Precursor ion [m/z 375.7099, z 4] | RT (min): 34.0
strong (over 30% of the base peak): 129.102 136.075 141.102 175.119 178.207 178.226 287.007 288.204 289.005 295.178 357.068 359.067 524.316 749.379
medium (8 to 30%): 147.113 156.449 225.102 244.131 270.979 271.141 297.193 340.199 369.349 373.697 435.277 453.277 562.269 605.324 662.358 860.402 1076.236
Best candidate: KGPGLAVQSGDK(gg)TK
Match confidence: 99%
Formula: C63H110N20O22
Error: +0.1 ppm
Explained intensity: 29%
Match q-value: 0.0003
From protein: RNA-binding protein 14 (RBM14, Q96PK6)
Precursor neutral mass: 1498.810 Da
Explained peaks: 129.102 [y1-H2O], 147.113 [y1], 340.199 [b4], 435.277 [b5-H2O], 453.277 [b5], 524.316 [b6], 605.324 [y4], 662.358 [y5], 749.379 [y6], 860.402 [y7-NH3]

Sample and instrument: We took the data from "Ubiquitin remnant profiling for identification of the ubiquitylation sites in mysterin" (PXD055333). Taxon: Homo sapiens. Experimental condition: strain: HEK293T; material: cells; genotype: mysterin RING finger mutant (H4014N) overexpression; extract: K-ε-GG ubiquitin remnant peptide enrichment. The digestion used trypsin. Run on Orbitrap Fusion Lumos, fragmented with HCD.